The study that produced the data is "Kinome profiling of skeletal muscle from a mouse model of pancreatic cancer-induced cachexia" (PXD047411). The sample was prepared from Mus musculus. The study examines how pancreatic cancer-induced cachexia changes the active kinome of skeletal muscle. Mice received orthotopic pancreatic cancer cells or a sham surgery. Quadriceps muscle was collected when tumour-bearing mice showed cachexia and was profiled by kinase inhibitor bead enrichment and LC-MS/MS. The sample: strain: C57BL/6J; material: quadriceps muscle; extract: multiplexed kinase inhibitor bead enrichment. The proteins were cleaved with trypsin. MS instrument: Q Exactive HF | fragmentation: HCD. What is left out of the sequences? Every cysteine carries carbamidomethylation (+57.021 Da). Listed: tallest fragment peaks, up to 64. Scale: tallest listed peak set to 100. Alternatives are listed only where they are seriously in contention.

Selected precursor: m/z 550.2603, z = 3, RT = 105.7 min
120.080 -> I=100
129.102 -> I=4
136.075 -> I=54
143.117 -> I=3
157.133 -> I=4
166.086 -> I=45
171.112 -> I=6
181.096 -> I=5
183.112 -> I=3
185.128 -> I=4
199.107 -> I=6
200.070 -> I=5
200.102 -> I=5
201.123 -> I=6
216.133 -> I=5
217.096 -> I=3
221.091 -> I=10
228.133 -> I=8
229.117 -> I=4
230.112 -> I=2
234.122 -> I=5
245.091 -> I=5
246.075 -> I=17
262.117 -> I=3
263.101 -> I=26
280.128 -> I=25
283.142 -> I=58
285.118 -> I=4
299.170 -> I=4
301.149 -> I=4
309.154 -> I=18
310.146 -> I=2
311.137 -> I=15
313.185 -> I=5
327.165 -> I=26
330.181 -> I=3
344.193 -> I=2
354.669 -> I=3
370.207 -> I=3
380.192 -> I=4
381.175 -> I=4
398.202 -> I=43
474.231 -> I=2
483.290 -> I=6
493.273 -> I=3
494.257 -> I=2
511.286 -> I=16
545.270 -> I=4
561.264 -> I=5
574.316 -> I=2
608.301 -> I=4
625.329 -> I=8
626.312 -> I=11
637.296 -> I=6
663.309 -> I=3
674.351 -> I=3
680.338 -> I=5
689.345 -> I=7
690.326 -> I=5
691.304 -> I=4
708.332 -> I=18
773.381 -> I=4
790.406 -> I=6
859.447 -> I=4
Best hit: N[Deamidated]LTEEMAGLDENIAK
Est. probability: 0.25
Measured neutral mass: 1647.759 Da
Fragment annotation: 129.102 -> y1-H2O, 201.123 -> a2, 229.117 -> b2, 574.316 -> y5, 689.345 -> y6, 859.447 -> y8